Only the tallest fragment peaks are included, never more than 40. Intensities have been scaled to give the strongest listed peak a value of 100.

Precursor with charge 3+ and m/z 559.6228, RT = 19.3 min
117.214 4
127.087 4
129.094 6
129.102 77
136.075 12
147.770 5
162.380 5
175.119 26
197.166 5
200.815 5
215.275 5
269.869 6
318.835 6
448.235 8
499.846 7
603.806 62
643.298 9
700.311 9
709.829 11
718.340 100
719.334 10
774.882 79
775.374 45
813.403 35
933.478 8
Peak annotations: 175.119 is y1 +R; 448.235 is y3 +C[Carbamidomethyl]I; 603.806 is y9^2; 718.340 is y11^2 +ND; 774.882 is y12^2 +I; 813.403 is y6-NH3; 709.829 is y11-NH3^2; 136.075 is immonium Y
Proposed sequence: KINDYNVPREC[Carbamidomethyl]IR [0.90]
PTMs: carbamidomethylation on C11
Chemical formula: C71H117N23O22S
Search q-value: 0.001
Measured neutral mass: 1675.847 Da

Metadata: Taxon: Salmo salar. Conditions of this sample: material: skin mucus; time: 7 weeks of feeding. Protease used: trypsin. The mass spectrometer used was Q Exactive, with HCD as the fragmentation method.